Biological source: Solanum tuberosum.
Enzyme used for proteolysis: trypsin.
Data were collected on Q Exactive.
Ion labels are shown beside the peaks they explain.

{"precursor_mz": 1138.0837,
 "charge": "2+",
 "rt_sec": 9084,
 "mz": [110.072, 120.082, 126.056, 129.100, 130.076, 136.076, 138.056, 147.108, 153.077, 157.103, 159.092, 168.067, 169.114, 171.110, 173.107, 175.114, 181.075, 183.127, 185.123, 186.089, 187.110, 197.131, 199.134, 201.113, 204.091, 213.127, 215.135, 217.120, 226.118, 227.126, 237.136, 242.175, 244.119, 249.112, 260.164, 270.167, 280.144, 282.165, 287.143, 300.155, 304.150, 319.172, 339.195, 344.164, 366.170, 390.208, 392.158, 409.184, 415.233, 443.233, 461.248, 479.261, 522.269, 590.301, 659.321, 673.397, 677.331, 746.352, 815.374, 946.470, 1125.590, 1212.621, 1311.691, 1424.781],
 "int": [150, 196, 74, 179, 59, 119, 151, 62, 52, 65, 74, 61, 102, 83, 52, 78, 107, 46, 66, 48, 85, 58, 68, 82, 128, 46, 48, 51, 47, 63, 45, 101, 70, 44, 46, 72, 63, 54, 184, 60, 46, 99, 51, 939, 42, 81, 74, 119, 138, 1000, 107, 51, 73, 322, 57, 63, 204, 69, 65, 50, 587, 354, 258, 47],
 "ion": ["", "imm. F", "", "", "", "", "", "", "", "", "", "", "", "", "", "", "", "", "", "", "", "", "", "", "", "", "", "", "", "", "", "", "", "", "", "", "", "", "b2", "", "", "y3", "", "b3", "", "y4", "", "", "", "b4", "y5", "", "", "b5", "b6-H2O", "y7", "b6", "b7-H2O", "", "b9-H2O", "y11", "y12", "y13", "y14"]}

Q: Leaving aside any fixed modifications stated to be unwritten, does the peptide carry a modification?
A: Yes, as follows: acetylation on the N-terminus.

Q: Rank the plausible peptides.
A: [Acetyl]-MLGVFSSSIVSPPEELVAAGSR
Confidence in the match: 99%

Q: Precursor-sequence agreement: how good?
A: The calculated m/z equals 1138.0856; accordingly, the error equals -1.6 ppm.

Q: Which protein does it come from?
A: DUF3700 domain-containing protein (Q3HRW3), residues 1 to 22 (not unique: other genes encoding it, 2).